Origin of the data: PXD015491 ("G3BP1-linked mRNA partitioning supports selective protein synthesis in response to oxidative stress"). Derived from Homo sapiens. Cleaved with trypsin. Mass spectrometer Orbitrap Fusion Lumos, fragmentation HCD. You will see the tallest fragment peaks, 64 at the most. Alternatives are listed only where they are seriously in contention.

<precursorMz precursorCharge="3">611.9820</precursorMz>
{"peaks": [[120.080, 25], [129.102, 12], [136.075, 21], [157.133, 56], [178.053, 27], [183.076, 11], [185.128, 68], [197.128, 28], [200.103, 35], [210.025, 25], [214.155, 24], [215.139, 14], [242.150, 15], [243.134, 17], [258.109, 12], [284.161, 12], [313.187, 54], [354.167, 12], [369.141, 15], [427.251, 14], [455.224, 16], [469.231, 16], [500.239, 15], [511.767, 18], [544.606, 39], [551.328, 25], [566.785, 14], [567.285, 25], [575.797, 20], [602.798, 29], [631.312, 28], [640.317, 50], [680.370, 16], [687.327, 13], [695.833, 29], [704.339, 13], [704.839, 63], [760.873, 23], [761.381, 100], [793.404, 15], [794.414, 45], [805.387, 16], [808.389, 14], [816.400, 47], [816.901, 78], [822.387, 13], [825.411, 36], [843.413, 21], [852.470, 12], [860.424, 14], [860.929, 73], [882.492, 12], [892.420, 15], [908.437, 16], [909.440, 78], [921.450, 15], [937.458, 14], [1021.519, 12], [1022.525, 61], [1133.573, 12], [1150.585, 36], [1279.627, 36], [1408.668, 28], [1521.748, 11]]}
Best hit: IAQLEEQLDNETK(+8.01)ER(+10.01)
Probability correct: 0.99
PTMs: a heavy SILAC label on K13 and a heavy SILAC label on R15
Calculated mass: 1832.9235 Da
Intensity explained: 71%
Backbone bonds with an ion: 12 of 14
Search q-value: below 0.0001
Protein's organism: Homo sapiens
Observed mass: 1832.924 Da
Assignments:
- 761.381: y12++
- 909.440: y7
- 816.901: b14-NH3++
- 860.929: y14++
- 185.128: b2
- 704.839: y11++
- 1022.525: y8
- 157.133: a2
- 313.187: b3
- 640.317: y10++
- 816.400: b14-H2O++
- 794.414: y6
- 1279.627: y10
- 825.411: b14++
- 1150.585: y9
- 200.103: int AQ
- 695.833: y11-H2O++
- 631.312: y10-H2O++
- 1408.668: y11
- 567.285: y9-NH3++
- 551.328: y4
- 214.155: int QL-CO
- 575.797: y9++
- 511.767: y8++
- 243.134: int LE
- 680.370: y5
- 455.224: y7++
- 892.420: y7-NH3
- 242.150: int QL
- 500.239: int QLEE
- 215.139: int LE-CO
- 566.785: y9-H2O++
- 258.109: int EQ
- 1521.748: y12